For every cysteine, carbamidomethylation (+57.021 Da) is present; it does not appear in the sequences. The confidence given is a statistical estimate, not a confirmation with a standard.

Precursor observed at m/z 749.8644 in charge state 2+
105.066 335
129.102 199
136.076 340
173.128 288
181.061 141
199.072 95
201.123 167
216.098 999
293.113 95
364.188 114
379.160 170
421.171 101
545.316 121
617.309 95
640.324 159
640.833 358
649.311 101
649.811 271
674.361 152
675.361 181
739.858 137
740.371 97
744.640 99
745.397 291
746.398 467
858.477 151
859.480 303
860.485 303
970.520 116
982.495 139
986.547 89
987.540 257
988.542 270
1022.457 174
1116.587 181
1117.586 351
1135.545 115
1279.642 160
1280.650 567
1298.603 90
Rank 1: SIYLDKNEQCTK
Confidence: probable
Close rivals: none
Precursor error: +0.6 ppm | Explained intensity: 20% | Backbone bonds with an ion: 3 of 11 | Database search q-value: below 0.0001 | Measured neutral mass: 1497.714 Da | Order taken from the database: S1-I2, D5-K12
Fragment ions:
129.102	y1-18
136.076	Imm-Y
173.128	a2
201.123	b2
364.188	b3
649.811	y10^2
1022.457	y8
1135.545	y9
1298.603	y10

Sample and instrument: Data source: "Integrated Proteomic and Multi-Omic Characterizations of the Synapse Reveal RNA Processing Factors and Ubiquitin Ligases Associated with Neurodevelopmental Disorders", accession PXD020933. The study's record names Homo sapiens and Mus musculus. Recorded for this sample: strain: hiPSC-derived induced neurons; material: induced neurons; time: 3 weeks; extract: postsynaptic density fraction. Proteolysis was carried out with trypsin. Measured on Q Exactive (HCD).